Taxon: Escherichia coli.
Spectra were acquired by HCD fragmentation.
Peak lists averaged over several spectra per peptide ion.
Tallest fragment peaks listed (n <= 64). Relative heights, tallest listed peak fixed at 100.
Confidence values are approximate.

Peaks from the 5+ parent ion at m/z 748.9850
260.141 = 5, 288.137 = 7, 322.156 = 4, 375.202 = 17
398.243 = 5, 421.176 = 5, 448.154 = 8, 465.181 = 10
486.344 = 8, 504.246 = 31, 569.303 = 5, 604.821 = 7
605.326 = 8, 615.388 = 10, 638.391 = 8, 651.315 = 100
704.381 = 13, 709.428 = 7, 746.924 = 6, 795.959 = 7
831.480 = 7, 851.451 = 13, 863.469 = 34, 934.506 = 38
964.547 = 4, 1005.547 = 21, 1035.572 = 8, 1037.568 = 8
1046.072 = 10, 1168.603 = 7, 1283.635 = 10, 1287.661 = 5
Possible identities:
1. VALNKPDVAGLYHLVASGTTTWYDYAALVFEEAR, probability 90%
Calculated mass: 3739.8886 Da
Share of listed intensity explained: 72%
Protein's organism: Escherichia coli
Stretches of unproven order: V1-N4, K5-V15, S17-Y23, L28-V29, E32-R34
Assigned peaks:
internal-TW-CO	260.141
internal-TW	288.137
y(3)	375.202
b(4)	398.243
internal-DYAA	421.176
internal-WYD	465.181
y(4)	504.246
y(5)	651.315
b(15)^2+	795.959
b(16)^2+	831.480
y(7)	863.469
y(8)	934.506
y(9)	1005.547
b(21)-H2O^2+	1046.072
y(10)	1168.603
y(11)	1283.635